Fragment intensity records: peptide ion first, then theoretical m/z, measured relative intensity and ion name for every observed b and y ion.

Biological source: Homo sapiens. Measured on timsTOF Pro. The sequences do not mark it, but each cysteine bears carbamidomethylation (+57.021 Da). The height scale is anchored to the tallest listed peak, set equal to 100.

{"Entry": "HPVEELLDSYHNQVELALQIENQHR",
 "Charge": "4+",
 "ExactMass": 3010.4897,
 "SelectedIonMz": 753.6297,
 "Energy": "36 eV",
 "productMz": [235.119,398.707,440.236,462.736,463.230,519.278,554.279,554.797,611.339,660.815,683.322,705.357,781.865,796.406,818.441,831.400,846.445,895.921,924.465,933.468,952.463,987.981,1020.500,1037.549,1044.523,1108.586,1210.620,1275.141],
 "rel_int": [34,63,10,71,57,22,53,46,97,42,44,33,24,61,9,23,54,100,24,31,47,9,28,22,39,12,44,33],
 "ion": ["b2","y6(2+)","y3","y7(2+)","b4","y8(2+)","y4","y9(2+)","y10(2+)","b11(2+)","y5","b6","b13(2+)","y6","b7","b14(2+)","y14(2+)","b15(2+)","y7","b8","b16(2+)","b17(2+)","b9","y8","b18(2+)","y9","y20(2+)","y21(2+)"]}

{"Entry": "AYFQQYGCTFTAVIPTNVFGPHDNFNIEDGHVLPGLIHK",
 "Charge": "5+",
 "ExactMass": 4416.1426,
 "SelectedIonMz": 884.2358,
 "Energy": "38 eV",
 "productMz": [284.172,382.176,507.316,510.235,535.827,638.293,657.862,664.414,771.425,777.498,801.357,876.567,1018.409,1076.550,1105.061,1178.595,1228.130,1285.151,1367.573,1384.201],
 "rel_int": [100,26,10,43,73,54,61,55,10,34,31,24,52,52,21,14,49,36,24,11],
 "ion": ["y2","b3","y9(2+)","b4","y10(2+)","b5","y12(2+)","y6","y14(2+)","y7","b6","y8","b8","y19(2+)","y20(2+)","y21(2+)","y22(2+)","y23(2+)","b11","y25(2+)"]}

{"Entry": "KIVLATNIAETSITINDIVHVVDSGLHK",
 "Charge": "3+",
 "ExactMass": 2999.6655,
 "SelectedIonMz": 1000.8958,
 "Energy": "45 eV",
 "productMz": [341.255,427.279,454.339,496.270,525.376,527.319,541.309,577.843,602.346,626.424,656.336,716.881,728.424,740.466,755.405,823.947,853.551,854.473,899.501,924.588,974.529,991.532,1074.107,1074.568,1090.600,1131.110,1154.678,1173.176,1188.132,1230.689,1238.656,1274.174,1274.205,1318.711],
 "rel_int": [57,80,36,81,52,39,70,83,81,52,28,40,60,16,30,11,12,59,72,11,55,25,67,11,49,51,66,100,34,12,12,60,42,51],
 "ion": ["b3","b8(2+)","b4","y9(2+)","b5","b10(2+)","y5","b11(2+)","y11(2+)","b6","y6","y13(2+)","b14(2+)","b7","y7","y15(2+)","b8","y8","b17(2+)","b9","y18(2+)","y9","b20(2+)","y20(2+)","y10","y21(2+)","b11","b22(2+)","y22(2+)","b23(2+)","y23(2+)","y24(2+)","b24(2+)","y12"]}

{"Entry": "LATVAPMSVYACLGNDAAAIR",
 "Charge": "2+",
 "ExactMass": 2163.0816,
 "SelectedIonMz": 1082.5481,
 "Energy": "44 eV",
 "productMz": [385.245,456.282,501.314,553.334,616.341,684.375,771.407,787.406,870.475,900.490,1033.539,1060.520,1131.557,1264.606,1294.621],
 "rel_int": [77,100,84,40,84,18,18,35,60,93,37,19,49,37,18],
 "ion": ["b4","b5","y5","b6","y6","b7","b8","y8","b9","y9","b10","y10","y11","b12","y12"]}

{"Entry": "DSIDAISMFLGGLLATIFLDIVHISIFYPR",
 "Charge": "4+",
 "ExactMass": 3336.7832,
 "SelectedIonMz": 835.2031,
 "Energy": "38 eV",
 "productMz": [348.197,431.177,502.214,615.298,680.375,695.388,736.917,782.420,810.451,833.371,866.993,895.504,917.517,953.035,980.439,1009.577,1032.562,1093.523,1094.630,1123.141,1131.631,1150.545,1179.683,1207.566,1320.650,1359.742],
 "rel_int": [100,77,53,41,15,11,28,48,31,38,39,22,75,21,23,11,56,66,41,26,11,10,20,10,23,11],
 "ion": ["y5(2+)","b4","b5","b6","y11(2+)","y5","y12(2+)","y6","y13(2+)","b8","y14(2+)","y7","y15(2+)","y16(2+)","b9","y17(2+)","y8","b10","y19(2+)","y20(2+)","y9","b11","y21(2+)","b12","b13","y11"]}

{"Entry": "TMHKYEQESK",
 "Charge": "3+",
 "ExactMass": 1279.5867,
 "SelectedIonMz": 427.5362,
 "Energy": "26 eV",
 "productMz": [234.145,370.154,392.180,456.227,491.246,524.757,783.352],
 "rel_int": [61,49,100,90,91,39,35],
 "ion": ["y2","b3","y6(2+)","y7(2+)","y4","y8(2+)","y6"]}

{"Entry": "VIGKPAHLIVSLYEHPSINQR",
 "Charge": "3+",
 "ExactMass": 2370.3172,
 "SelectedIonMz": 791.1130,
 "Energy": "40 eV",
 "productMz": [357.698,398.276,408.758,417.220,426.228,465.300,490.749,495.329,514.834,558.350,566.366,572.281,614.892,617.337,628.823,672.339,696.424,703.425,714.389,721.873,778.415,816.509,829.475,834.957,851.448,939.005,980.491,987.531,1028.661,1051.579,1080.090,1115.693,1143.554,1256.638,1343.670,1555.823],
 "rel_int": [85,31,6,19,22,26,18,11,19,22,10,16,20,28,9,20,23,20,100,14,12,14,46,32,30,10,19,47,22,28,4,4,15,4,4,4],
 "ion": ["y6(2+)","b4","b8(2+)","y3","y7(2+)","b9(2+)","y8(2+)","b5","b10(2+)","b11(2+)","b6","y9(2+)","b12(2+)","y5","y10(2+)","y11(2+)","b13(2+)","b7","y6","y12(2+)","y13(2+)","b8","b15(2+)","y14(2+)","y7","y16(2+)","y8","y17(2+)","b10","y18(2+)","y19(2+)","b11","y9","y10","y11","y13"]}

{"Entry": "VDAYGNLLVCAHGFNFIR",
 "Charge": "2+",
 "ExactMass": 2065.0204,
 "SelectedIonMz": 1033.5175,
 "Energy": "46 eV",
 "productMz": [435.271,549.314,733.352,753.404,945.504,1121.531,1176.572,1220.599],
 "rel_int": [14,38,100,61,29,58,17,35],
 "ion": ["y3","y4","b7","y6","b9","y9","b11","y10"]}

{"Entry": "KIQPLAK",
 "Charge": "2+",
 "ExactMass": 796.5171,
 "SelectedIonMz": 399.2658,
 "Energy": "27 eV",
 "productMz": [218.150,331.234,370.245,428.287,467.298,556.345,580.382,669.429],
 "rel_int": [53,100,10,53,65,54,51,83],
 "ion": ["y2","y3","b3","y4","b4","y5","b5","y6"]}

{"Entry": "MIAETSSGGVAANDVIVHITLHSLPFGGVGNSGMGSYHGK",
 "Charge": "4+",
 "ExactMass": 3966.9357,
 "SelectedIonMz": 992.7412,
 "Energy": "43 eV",
 "productMz": [245.132,316.169,341.193,445.212,504.257,519.227,546.259,597.272,625.783,633.291,648.310,654.294,720.323,776.354,777.345,779.350,832.896,834.366,836.372,876.412,876.933,923.404,933.435,983.999,1004.472,1037.447,1040.541,1094.468,1108.549,1109.070,1177.079,1250.558,1283.155,1307.580,1332.689,1482.743,1551.701],
 "rel_int": [72,100,43,52,44,77,39,34,44,28,37,45,27,91,10,48,55,36,21,35,54,49,21,71,40,9,37,33,24,71,20,9,28,19,24,22,36],
 "ion": ["b2","b3","y3","b4","y4","y10(2+)","b5","y12(2+)","y13(2+)","b6","y6","y14(2+)","b7","y16(2+)","b8","y7","y17(2+)","b9","y8","y18(2+)","b18(2+)","y9","b10","b20(2+)","b11","y10","b21(2+)","y11","y22(2+)","b22(2+)","y23(2+)","y13","y25(2+)","y14","y26(2+)","y29(2+)","y16"]}

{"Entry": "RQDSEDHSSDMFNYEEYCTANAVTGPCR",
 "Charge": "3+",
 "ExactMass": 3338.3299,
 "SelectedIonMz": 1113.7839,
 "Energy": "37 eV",
 "productMz": [400.194,432.202,489.224,579.226,590.271,689.340,718.281,760.377,775.302,874.420,921.355,1026.433,1046.505,1147.423,1192.983,1197.947,1206.535,1326.006,1375.540],
 "rel_int": [97,17,53,100,73,38,79,36,68,35,45,33,32,17,70,48,36,58,18],
 "ion": ["b3","y3","y4","b10(2+)","y5","y6","b12(2+)","y7","b13(2+)","y8","b15(2+)","y17(2+)","y10","b18(2+)","y20(2+)","b19(2+)","y11","b22(2+)","b23(2+)"]}

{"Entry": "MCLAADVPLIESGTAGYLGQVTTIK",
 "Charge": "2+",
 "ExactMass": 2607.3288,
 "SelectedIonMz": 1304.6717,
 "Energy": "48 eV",
 "productMz": [361.245,405.162,462.292,476.200,547.237,561.361,662.264,689.419,746.441,761.332,859.525,971.469,1022.588,1079.609,1084.553,1150.647,1213.596,1458.697,1524.790],
 "rel_int": [6,26,21,38,16,16,26,15,37,100,14,6,6,38,6,39,22,23,17],
 "ion": ["y3","b3","y4","b4","b5","y5","b6","y6","y7","b7","y8","b9","y9","y10","b10","y11","b11","b14","y15"]}

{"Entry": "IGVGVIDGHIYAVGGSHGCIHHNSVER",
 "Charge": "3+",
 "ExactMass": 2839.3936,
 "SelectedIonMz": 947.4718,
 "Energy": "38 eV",
 "productMz": [327.203,403.230,426.271,490.262,539.355,604.783,654.382,741.364,773.850,848.462,858.903,940.434,961.547,996.977,1094.017,1151.530,1151.537,1208.072,1208.559,1335.651,1345.618],
 "rel_int": [36,33,52,64,58,43,98,84,37,61,33,84,49,63,52,100,30,55,63,52,15],
 "ion": ["b4","y3","b5","y4","b6","y10(2+)","b7","y6","y14(2+)","b9","y16(2+)","y17(2+)","b10","y18(2+)","y20(2+)","y21(2+)","y9","y22(2+)","y10","y25(2+)","y11"]}